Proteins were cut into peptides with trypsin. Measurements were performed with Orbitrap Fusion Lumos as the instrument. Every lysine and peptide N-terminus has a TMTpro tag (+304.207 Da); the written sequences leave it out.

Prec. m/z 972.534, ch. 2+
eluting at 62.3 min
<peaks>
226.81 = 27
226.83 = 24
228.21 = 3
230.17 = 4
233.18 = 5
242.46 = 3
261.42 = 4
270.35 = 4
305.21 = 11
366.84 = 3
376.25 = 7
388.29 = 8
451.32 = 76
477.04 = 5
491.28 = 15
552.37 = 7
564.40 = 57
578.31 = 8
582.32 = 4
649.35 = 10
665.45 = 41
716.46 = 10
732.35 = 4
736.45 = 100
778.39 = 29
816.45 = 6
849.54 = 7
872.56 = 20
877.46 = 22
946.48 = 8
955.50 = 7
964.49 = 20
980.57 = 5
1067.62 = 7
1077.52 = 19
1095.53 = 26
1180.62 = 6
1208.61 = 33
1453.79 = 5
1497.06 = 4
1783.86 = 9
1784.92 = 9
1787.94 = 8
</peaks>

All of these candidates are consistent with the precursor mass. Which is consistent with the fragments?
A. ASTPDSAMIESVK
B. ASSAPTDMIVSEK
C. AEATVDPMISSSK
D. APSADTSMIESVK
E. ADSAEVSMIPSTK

ADSAEVSMIPSTK (E). Series b and y, matched ions: 2 for A, 2 for B, 2 for C, 2 for D and 16 for E.

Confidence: confident, 99%
Labelled peaks: [(736.45, "y4"), (451.32, "y1"), (1208.61, "b9"), (778.39, "b5"), (1095.53, "b8"), (877.46, "b6"), (964.49, "b7"), (1077.52, "b8-H2O"), (491.28, "b2"), (305.21, "intact tag"), (649.35, "b4"), (578.31, "b3"), (946.48, "b7-H2O"), (1067.62, "y7"), (849.54, "y5"), (376.25, "b1"), (552.37, "y2"), (1180.62, "a9"), (980.57, "y6"), (1453.79, "y11")]